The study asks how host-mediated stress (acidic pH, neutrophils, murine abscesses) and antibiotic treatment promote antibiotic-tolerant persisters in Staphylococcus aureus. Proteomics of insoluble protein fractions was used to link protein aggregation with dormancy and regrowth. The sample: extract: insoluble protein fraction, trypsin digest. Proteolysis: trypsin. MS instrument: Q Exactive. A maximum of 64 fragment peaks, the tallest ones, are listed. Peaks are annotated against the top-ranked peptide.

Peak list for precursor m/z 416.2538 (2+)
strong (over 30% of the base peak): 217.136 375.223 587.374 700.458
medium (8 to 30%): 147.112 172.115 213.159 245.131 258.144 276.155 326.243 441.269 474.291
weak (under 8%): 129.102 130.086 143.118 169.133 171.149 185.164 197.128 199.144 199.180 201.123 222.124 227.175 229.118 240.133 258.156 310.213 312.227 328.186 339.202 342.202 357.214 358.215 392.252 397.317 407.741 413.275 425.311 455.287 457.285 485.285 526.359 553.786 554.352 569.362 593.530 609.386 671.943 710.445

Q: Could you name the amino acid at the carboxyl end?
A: Lysine, K.

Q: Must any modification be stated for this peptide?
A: Modifications to report: none.

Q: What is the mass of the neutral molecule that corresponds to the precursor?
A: Take the m/z, subtract 1.00728, multiply what remains by 2, and you get 830.493 Da.

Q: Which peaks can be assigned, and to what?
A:
mz,ion
147.11,y1
276.16,y2
375.22,y3
474.29,y4
587.37,y5
700.46,y6
245.13,b2
358.22,b3
457.29,b4
129.10,y1-H2O
130.09,y1-NH3
258.14,y2-H2O
357.21,y3-H2O
569.36,y5-H2O
217.14,a2
407.74,parent-NH3++
171.15,internal VV-CO
185.16,internal LV-CO
199.14,internal VV
199.18,internal LL-CO
201.12,internal VE-CO
213.16,internal LV
227.18,internal LL
229.12,internal VE
312.23,internal LVV
326.24,internal LLV
328.19,internal VVE
425.31,internal LLVV
441.27,internal LVVE

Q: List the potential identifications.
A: MLLVVEK (99%)

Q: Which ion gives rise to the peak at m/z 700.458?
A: Peak m/z 700.458 -> y6: the last 6 residues (LLVVEK), charge 1+.

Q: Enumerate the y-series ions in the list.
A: y1, y2, y3, y4, y5 and y6.